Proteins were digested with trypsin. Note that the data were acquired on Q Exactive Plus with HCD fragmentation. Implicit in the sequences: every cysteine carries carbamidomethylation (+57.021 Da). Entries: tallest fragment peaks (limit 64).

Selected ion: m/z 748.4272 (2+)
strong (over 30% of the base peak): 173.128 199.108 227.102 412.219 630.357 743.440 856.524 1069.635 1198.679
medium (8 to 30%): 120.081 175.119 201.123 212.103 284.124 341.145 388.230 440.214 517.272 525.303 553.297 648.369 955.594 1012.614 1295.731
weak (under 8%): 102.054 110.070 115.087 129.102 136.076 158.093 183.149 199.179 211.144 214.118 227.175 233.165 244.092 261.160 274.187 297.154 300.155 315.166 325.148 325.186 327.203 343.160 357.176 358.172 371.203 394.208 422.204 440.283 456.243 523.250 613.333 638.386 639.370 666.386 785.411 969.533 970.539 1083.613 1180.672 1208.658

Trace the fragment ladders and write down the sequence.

Converting the precursor at m/z 748.4272 (2+) to neutral mass gives 1494.840 Da.

y series, read from the C-terminus, starting from water plus a proton (19.018):
y1 175.119: +156.101 = R
y2 274.187: +99.068 = V
y3 388.230: +114.043 = N
y4 517.272: +129.042 = E
y5 630.357: +113.085 = L/I
y6 743.440: +113.083 = L/I
y7 856.524: +113.084 = L/I
y8 955.594: +99.070 = V
y9 1012.614: +57.020 = G
y10 1069.635: +57.021 = G
y11 1198.679: +129.044 = E
y12 1295.731: +97.052 = P
Difference between MH+ and the last y ion: 200.12 = a gap that fits L/I + S, or T + V (order open)

What the steps support is [gap 200.12]PEGGVLLLENVR; they leave the rest open. L = Leu or Ile.

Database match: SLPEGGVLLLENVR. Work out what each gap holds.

SL accounts for the 200.12 gap (calc. 200.116).
The peptide's calculated mass is 1494.841 Da.

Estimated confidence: 99%
Fragment annotation:
102.054,Imm-E
158.093,y1-17
173.128,a2
175.119,y1
183.149,int. LP-28
199.108,int. PE-28
199.179,int. LL-28
201.123,b2
211.144,int. LP
214.118,int. NV
227.102,int. PE
227.175,int. LL
244.092,int. EN
274.187,y2
284.124,int. PEG
325.148,int. ENV-18
327.203,int. GGVL
341.145,int. PEGG
343.160,int. ENV
357.176,int. LEN
371.203,y3-17
388.230,y3
440.214,int. PEGGV
456.243,int. LENV
517.272,y4
523.250,b6-18
553.297,int. PEGGVL
613.333,y5-17
630.357,y5
639.370,y12-18^2+
648.369,y12^2+
743.440,y6
856.524,y7
955.594,y8
1012.614,y9
1069.635,y10
1180.672,y11-18
1198.679,y11
1295.731,y12